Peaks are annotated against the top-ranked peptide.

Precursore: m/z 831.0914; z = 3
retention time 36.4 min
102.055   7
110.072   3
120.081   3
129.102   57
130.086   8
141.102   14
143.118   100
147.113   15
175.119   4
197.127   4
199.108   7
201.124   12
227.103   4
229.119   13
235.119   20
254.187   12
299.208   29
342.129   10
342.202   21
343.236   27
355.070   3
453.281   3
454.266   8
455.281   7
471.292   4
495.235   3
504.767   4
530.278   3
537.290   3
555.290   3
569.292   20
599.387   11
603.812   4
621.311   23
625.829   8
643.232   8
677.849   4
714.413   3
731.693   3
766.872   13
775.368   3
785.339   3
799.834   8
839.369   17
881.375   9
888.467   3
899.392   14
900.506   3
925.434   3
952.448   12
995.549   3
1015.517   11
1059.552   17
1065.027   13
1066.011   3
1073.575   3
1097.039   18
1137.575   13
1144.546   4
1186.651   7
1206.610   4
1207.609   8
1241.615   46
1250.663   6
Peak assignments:
147.113	y1 +K
343.236	y3 +PV
471.292	y4 +Q
599.387	y5 +K
714.413	y6 +D
900.506	y7 +W
1015.517	y8 +D
1144.546	y9 +E
1241.615	y10 +P
621.311	y10^2+
677.849	y11^2+ +L
1097.039	y18^2+
731.693	y18^3+
299.208	b2 +IK[+57.0215]
504.767	b8^2+
1137.575	b9 +E
569.292	b9^2+
1250.663	b10 +L
625.829	b10^2+
129.102	y1-18
130.086	y1-17
453.281	y4-18
454.266	y4-17
141.102	b2-18^2+
1073.575	b9-64
1186.651	b10-64
1066.011	b17-18^2+
342.129	internal-PED
495.235	internal-PHLM[+15.9949]
643.232	internal-PEDWD
102.055	imm E
110.072	imm H
Ranking:
* IK[+57.0215]PHLM[+15.9949]SQELPEDWDKQPVK, 50%
* [+57.0215]-IKPHLM[+15.9949]SQELPEDWDKQPVK, 20%
* something unlisted, 30%
The doubt is over which residue is modified.
Neutral mass: 2490.252 Da

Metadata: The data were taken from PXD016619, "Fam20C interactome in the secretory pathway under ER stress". The sample is from Homo sapiens. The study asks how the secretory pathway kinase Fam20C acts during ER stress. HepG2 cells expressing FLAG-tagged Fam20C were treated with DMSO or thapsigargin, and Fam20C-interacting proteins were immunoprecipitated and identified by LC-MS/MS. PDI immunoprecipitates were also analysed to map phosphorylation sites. Sample conditions: strain: HepG2; material: cells; genotype: FLAG-tagged Fam20C overexpression; extract: anti-FLAG immunoprecipitation, in-gel digest. Protein digestion was performed with trypsin. Spectra were acquired by HCD fragmentation; the instrument was Q Exactive.